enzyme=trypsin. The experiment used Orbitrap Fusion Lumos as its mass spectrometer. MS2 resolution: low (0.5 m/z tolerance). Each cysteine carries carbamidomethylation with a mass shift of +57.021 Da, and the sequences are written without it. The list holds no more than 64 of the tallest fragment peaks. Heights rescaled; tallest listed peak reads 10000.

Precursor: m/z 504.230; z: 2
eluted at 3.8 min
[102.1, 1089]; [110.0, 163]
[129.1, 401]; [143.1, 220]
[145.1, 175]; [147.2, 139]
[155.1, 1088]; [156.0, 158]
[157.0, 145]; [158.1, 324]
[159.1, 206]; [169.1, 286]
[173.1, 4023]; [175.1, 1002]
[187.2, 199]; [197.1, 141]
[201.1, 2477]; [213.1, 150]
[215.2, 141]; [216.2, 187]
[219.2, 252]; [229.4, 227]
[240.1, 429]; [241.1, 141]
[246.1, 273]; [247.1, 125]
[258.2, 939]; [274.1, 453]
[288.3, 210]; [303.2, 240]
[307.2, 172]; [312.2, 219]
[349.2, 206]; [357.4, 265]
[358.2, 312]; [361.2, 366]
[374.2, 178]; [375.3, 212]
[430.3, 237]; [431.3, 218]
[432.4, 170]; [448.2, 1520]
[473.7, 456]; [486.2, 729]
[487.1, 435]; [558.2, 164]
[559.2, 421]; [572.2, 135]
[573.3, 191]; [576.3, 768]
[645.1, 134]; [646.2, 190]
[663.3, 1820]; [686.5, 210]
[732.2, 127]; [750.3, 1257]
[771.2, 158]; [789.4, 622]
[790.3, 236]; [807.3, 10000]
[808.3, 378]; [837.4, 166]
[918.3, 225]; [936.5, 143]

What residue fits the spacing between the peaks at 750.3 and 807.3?
Spacing 57.0 -> glycine (G), residue mass 57.0.

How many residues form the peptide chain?
It has 9 residues.

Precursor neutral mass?
A neutral mass of 1006.445 Da follows from (m/z − 1.00728) × 2.

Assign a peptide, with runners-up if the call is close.
AEGSSQSWR - very strong

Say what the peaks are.
y1 (175.1), y2 (361.2), y3 (448.2), y4 (576.3), y5 (663.3), y6 (750.3), y7 (807.3), b2 (201.1), b3 (258.2), y1-NH3 (158.1), y3-H2O (430.3), y4-NH3 (559.2), y7-H2O (789.4), y8-H2O (918.3), b3-H2O (240.1), a2 (173.1), y7 isotope (808.3)

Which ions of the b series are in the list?
b2 and b3.